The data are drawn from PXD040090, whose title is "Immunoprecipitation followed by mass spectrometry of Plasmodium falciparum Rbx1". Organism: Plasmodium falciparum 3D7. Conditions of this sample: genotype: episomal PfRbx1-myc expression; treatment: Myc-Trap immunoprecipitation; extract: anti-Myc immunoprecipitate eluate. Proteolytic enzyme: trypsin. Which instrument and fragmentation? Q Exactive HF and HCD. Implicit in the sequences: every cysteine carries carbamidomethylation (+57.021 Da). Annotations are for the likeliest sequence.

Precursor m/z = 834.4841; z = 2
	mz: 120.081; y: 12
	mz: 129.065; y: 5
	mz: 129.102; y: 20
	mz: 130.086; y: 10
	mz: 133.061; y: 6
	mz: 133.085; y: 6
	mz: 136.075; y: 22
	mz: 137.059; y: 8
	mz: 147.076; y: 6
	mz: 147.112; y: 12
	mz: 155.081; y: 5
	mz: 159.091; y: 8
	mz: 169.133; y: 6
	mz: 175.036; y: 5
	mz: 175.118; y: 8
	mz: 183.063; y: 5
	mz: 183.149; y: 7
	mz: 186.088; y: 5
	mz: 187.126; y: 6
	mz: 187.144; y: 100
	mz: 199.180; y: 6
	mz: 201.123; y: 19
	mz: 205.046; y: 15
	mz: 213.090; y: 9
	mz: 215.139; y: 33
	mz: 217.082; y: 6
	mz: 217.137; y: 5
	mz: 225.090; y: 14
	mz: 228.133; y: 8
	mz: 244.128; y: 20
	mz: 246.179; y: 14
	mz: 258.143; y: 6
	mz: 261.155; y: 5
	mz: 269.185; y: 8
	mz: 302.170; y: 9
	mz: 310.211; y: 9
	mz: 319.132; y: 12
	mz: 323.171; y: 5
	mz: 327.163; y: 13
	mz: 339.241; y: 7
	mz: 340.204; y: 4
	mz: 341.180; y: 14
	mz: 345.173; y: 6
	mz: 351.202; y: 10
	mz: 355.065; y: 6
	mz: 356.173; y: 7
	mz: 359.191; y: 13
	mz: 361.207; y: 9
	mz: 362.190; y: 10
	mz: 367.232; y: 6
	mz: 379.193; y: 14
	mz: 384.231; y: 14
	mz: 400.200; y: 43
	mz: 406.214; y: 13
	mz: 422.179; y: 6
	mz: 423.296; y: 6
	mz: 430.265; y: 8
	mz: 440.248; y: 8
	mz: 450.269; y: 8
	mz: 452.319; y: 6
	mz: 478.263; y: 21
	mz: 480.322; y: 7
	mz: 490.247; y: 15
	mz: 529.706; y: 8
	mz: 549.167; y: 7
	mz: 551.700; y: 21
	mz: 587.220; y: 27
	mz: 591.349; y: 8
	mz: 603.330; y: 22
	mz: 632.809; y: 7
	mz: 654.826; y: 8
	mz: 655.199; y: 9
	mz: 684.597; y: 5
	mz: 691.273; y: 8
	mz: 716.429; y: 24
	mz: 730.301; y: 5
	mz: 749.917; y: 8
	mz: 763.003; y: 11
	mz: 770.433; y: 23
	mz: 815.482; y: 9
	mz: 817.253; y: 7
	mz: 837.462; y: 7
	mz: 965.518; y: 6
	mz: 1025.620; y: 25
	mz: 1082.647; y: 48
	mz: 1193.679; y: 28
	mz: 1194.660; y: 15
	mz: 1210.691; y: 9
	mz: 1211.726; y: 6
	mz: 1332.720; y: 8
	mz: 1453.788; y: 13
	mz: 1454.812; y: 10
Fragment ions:
y(1)	147.112
y(2)	246.179
y(3)	361.207
y(4)	490.247
y(5)	603.330
y(7)	815.482
y(9)	1025.620
y(10)	1082.647
y(11)	1210.691
b(2)	215.139
b(3)	302.170
b(4)	359.191
y(1)-H2O	129.102
y(1)-NH3	130.086
y(11)-NH3	1193.679
b(4)-H2O	341.180
b(5)-H2O	440.248
a(2)	187.144
SGV internal	244.128
ISG internal	258.143
PLV internal	310.211
GPLV internal	367.232
PLVI internal	423.296
Interpretation: TISGVQGPLVIIEDVK
Reliability: 0.99
Molecular formula: C75H130N18O24
Theoretical neutral mass: 1666.9505 Da
Bond coverage: 12 of 15
Source protein: V-type proton ATPase subunit B (VAPB, Q25691)
Protein positions: 34-49
Organism: Plasmodium falciparum
Order not shown by the fragments: T1-I2, P8-L9, V10-I11